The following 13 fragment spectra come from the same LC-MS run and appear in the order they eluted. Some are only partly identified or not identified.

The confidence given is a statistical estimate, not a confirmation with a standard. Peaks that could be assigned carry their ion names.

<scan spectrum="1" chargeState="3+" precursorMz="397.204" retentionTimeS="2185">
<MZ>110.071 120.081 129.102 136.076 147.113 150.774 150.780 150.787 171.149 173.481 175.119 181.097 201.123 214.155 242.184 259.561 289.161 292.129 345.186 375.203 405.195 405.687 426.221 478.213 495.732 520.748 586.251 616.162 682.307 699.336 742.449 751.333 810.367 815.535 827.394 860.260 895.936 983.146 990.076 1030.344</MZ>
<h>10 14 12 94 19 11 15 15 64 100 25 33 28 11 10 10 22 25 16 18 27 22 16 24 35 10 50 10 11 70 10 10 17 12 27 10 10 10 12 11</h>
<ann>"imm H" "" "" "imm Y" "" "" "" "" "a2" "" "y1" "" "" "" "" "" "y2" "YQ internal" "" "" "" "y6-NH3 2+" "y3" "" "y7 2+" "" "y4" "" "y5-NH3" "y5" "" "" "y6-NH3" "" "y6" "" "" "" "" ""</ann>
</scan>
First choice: VVYQLC[Carbamidomethyl]HNR as its M+1 isotope - 0.99
Molecular formula: C51H81N17O14S
Bond coverage: 7 of 8
Order not fixed by the main ion series: none

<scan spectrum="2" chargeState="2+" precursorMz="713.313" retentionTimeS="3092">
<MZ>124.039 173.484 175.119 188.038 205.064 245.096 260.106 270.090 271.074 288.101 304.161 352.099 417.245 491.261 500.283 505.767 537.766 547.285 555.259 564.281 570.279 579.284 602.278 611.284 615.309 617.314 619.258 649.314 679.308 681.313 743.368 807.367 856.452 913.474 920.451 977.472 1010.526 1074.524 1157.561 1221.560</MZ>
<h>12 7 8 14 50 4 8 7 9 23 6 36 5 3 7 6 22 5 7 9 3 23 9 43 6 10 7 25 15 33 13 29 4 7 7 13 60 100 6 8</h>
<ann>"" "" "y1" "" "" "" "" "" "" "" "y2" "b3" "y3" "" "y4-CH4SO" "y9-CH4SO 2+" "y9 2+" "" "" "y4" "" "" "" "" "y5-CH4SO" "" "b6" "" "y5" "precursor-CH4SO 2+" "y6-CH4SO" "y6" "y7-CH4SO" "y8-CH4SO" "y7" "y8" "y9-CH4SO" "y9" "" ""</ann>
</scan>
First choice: GMM[Dioxidation]PGIQDM[Oxidation]LER - 0.75; GM[Dioxidation]MPGIQDM[Oxidation]LER - 0.15
The peaks do not settle the modification site.

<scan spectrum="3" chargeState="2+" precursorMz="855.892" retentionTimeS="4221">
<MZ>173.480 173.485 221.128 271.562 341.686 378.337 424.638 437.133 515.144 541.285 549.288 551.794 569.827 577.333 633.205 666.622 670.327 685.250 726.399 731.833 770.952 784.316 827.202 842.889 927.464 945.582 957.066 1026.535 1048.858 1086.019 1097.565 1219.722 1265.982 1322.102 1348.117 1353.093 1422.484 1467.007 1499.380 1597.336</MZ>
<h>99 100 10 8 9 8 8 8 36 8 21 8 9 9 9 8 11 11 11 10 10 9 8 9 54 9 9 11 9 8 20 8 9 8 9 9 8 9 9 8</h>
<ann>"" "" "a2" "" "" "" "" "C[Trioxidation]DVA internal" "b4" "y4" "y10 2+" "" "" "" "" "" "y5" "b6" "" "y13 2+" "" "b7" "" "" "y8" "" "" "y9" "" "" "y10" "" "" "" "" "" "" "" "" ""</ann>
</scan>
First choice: TFC[Trioxidation]DVAVASVEHTQR - 0.85
Molecular formula: C70H111N21O27S
Bond coverage: 7 of 14
Order not fixed by the main ion series: T1-F2, C3-D4, A8-V10, H12-R15

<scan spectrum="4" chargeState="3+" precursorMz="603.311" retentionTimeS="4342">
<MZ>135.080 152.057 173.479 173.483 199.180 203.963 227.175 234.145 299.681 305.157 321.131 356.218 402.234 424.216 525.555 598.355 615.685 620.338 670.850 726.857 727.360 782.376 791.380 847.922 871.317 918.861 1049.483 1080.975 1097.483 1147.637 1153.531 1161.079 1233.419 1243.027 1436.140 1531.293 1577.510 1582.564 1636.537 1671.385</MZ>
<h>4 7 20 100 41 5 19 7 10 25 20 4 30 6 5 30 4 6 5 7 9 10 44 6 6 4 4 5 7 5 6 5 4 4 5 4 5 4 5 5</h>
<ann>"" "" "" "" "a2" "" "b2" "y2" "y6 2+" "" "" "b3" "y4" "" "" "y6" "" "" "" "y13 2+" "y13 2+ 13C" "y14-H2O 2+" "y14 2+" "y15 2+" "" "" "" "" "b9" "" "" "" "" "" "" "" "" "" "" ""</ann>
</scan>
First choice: LIEYAEQNNIPVPASK plus a sodium ion in place of a proton (+21.982 Da), site not determined - 0.40

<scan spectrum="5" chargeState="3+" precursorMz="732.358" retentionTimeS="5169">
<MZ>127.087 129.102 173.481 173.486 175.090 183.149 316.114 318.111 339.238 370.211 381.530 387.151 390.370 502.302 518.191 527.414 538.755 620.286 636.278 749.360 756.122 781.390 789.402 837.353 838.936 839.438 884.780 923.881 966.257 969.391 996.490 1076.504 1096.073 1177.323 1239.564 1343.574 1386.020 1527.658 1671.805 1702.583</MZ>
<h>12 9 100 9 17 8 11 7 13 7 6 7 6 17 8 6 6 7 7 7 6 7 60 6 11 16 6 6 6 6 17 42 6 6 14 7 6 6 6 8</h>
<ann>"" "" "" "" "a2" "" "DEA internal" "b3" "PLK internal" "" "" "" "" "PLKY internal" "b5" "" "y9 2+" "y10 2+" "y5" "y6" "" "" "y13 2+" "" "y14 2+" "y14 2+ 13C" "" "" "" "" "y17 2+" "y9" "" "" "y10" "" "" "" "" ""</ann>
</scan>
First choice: AMDEAVPLKYPETLNESMR as its M+1 isotope - 0.90
Molecular formula: C94H152N24O32S2
Bond coverage: 8 of 18
Order not fixed by the main ion series: A1-M2, E4-A5, P7-K9, P11-T13, N15-R19

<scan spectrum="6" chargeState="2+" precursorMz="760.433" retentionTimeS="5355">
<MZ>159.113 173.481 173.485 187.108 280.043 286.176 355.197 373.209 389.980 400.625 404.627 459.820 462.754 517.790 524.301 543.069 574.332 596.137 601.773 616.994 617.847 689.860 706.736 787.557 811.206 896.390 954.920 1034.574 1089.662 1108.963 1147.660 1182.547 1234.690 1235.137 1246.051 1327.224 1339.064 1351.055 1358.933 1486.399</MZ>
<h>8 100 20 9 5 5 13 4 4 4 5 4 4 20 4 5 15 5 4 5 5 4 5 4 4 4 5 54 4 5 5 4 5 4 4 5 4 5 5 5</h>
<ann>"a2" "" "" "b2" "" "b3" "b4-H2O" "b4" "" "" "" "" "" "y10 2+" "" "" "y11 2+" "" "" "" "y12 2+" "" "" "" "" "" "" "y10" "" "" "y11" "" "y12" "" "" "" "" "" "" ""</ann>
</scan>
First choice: SVVSIP[Oxidation]HGPSIIAAR - 0.15; SVVSIPHGP[Oxidation]SIIAAR - 0.15; SVVSIPH[Oxidation]GPSIIAAR - 0.05
The peaks do not settle the modification site.

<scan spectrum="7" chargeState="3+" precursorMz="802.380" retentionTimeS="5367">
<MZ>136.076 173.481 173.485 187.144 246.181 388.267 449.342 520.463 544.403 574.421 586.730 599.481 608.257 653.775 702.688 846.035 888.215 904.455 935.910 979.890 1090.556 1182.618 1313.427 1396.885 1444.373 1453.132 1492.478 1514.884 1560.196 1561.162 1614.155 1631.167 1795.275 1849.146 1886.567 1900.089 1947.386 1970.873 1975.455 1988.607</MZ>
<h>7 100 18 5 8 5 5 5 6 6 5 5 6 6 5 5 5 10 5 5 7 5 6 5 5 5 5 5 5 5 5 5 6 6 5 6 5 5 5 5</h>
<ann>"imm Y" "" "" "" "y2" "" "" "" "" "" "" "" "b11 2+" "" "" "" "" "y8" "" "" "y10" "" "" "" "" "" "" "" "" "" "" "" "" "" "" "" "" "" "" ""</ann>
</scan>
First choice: YDSVHGTWGPDVSVDGNC[Carbamidomethyl]IVVK as its M+1 isotope - 0.60

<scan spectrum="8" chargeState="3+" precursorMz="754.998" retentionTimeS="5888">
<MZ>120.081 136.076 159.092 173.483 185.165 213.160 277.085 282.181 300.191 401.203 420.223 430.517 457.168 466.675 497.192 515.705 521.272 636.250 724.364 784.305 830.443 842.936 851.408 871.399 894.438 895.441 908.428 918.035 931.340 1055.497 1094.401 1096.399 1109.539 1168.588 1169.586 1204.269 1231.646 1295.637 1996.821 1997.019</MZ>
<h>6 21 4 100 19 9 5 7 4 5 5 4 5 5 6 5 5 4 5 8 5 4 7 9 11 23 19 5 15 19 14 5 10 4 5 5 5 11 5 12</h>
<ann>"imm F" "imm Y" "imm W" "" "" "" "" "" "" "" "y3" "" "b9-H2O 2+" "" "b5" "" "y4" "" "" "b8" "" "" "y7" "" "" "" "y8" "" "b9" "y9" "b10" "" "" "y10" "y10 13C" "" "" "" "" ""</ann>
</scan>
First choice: HAC[Carbamidomethyl]GASAEM[Oxidation]YLFGAC[Carbamidomethyl]VTSWK as its M+1 isotope - 0.90
Molecular formula: C98H144N26O30S3
Bond coverage: 9 of 19
Order not fixed by the main ion series: H1-A5, S6-E8, A14-V16, S18-K20

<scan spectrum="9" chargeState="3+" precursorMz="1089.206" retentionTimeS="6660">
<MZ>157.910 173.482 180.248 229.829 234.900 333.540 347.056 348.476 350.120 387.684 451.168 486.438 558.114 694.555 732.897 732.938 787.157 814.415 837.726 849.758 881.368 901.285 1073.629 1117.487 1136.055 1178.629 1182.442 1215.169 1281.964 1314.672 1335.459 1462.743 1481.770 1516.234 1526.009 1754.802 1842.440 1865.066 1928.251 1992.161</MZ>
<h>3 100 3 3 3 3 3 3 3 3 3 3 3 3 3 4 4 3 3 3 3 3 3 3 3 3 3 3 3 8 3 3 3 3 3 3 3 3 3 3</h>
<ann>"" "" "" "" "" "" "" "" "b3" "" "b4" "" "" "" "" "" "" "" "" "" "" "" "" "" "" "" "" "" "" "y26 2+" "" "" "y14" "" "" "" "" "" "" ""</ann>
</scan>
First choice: M[Oxidation]MATSVPGVYAVGDVAAFPLTSVATGQESHVR as its M+1 isotope - 0.35; MM[Oxidation]ATSVPGVYAVGDVAAFPLTSVATGQESHVR as its M+1 isotope - 0.25
The peaks do not settle the modification site.

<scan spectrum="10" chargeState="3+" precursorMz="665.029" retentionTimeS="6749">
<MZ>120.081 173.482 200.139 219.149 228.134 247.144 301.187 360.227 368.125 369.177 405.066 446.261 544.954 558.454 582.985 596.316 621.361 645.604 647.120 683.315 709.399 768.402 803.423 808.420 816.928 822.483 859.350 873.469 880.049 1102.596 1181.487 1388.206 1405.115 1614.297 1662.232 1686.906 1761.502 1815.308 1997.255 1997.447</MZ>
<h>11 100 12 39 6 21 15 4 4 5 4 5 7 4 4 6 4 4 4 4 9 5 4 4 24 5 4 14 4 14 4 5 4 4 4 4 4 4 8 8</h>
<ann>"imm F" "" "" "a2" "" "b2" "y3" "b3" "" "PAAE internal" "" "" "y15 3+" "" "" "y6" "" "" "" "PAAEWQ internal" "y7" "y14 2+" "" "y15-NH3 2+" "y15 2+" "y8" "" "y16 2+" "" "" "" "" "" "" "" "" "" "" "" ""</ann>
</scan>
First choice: FVLPAAEWQQLLASHPGK as its M+1 isotope - 0.90
Molecular formula: C94H142N24O24
Bond coverage: 7 of 17
Order not fixed by the main ion series: F1-V2, A5-Q10, A13-H15, P16-K18

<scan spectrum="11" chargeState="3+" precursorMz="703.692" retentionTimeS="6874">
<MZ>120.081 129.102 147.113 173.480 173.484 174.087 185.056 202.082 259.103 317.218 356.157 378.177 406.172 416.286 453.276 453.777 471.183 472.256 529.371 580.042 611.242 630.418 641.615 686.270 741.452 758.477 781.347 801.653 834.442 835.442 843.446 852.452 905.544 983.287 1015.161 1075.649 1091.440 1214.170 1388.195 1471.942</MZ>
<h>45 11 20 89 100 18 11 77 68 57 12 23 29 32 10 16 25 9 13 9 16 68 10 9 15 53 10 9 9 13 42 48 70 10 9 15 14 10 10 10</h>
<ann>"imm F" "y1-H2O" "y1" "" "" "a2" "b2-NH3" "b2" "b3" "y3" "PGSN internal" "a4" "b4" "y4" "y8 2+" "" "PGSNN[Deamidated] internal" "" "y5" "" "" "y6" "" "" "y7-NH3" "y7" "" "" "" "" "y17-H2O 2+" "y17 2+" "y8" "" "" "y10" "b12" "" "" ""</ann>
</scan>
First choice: NSGFPGSNN[Deamidated]GTGLFQTIVGLK - 0.80; NSGFPGSN[Deamidated]NGTGLFQTIVGLK - 0.15
The peaks do not settle the modification site.

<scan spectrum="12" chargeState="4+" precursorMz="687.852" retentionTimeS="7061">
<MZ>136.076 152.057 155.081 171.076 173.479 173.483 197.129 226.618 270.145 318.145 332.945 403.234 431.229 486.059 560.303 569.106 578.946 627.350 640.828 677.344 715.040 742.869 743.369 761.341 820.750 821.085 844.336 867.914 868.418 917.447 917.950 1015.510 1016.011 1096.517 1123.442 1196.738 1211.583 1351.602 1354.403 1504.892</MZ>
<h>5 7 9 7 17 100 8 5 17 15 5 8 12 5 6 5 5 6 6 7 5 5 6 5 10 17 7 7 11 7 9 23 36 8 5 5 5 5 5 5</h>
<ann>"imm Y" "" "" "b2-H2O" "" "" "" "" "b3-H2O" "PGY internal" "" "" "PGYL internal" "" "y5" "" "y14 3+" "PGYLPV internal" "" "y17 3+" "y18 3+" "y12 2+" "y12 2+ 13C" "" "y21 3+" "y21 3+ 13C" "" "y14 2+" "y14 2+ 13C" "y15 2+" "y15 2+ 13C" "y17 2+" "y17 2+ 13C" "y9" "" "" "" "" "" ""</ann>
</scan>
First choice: STVPGYLPVVSYFQLHFHDIANDK as its M+1 isotope - 0.90
Molecular formula: C129H187N31O36
Bond coverage: 8 of 23
Order not fixed by the main ion series: S1-V3, P4-Y6, P8-V9, S11-Y12, F13-L15, H16-D19, I20-K24

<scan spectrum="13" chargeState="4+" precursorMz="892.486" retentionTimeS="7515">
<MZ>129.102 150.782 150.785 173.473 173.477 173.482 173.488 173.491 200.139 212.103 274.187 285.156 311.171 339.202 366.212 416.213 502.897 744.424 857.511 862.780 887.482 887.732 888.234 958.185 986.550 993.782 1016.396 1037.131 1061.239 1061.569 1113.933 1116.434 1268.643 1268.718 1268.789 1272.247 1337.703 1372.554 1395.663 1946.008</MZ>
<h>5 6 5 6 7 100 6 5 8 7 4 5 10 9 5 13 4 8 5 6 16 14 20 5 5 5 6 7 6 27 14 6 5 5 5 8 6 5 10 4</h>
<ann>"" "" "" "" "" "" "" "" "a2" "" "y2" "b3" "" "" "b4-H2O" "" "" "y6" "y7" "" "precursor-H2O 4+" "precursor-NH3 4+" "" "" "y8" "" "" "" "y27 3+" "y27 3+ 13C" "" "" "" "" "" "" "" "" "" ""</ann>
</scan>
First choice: QVGVPNVVVFLNKEDQVDDKELLELVELEVR as its M+2 isotope - 0.60

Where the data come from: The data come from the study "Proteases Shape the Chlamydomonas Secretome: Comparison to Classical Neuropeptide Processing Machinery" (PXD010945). Taxonomy: Chlamydomonas reinhardtii. Soluble mating secretome separated by SDS-PAGE, gel slices in-gel digested with trypsin; nanoUPLC C18 reversed-phase, 3-35% acetonitrile gradient, Orbitrap Fusion DDA; Mascot search. Sample conditions: material: soluble secretome of mating gametes; extract: SDS-PAGE gel slice, tryptic digest. Proteins were proteolysed with trypsin. Mass spectrometer Orbitrap Fusion, fragmentation HCD.